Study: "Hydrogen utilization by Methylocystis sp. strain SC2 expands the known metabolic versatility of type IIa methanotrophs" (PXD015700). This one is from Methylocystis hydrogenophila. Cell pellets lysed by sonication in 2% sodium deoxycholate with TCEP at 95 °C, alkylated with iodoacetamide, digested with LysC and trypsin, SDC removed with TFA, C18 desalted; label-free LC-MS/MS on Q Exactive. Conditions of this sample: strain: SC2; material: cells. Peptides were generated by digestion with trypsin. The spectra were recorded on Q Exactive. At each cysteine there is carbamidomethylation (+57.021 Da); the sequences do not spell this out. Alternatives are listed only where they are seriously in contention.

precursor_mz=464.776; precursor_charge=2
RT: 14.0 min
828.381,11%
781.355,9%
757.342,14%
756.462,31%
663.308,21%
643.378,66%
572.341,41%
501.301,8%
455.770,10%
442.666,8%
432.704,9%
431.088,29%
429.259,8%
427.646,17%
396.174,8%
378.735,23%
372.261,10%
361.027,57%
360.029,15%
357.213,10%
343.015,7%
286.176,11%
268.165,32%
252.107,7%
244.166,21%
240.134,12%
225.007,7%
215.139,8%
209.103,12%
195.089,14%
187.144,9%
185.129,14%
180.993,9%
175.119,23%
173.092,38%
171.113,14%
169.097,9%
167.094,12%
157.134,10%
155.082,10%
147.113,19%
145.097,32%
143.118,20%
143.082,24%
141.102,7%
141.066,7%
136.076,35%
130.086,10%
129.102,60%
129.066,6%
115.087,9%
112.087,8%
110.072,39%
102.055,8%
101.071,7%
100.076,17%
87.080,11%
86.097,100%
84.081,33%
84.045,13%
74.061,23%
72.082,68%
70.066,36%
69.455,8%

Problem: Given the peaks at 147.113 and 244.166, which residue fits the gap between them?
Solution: The gap amounts to 97.053; the matching residue is proline (P) at residue mass 97.053.

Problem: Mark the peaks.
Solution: imm(L/I) 86.097, y6 643.378, y1-H2O 129.102, y5 572.341, b2 173.092, imm(P) 70.066, imm(K-NH3) 84.081, a2 145.097, b3-H2O 268.165, y7 756.462, int. AA 143.082, imm(T) 74.061, y7^2 378.735, y2 244.166, y1 147.113, int. LA 185.129, imm(E-H2O) 84.045, b3 286.176, int. LA-CO 157.134, y3 372.261, b4 357.213, p-H2O^2 455.770, b2-H2O 155.082, y1-NH3 130.086, int. TL-CO 187.144, int. AA-CO 115.087, imm(E) 102.055, y4 501.301, int. TL 215.139, y8^2 429.259

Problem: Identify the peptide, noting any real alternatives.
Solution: ATLAAEKPK (99%)

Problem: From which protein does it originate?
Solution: Transketolase (tkt, A0A3G8M8T4, Methylocystis rosea), residues 350 to 358.

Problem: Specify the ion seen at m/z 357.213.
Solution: m/z 357.213 is labelled b4, which refers to the first 4 residues (ATLA), charge 1+.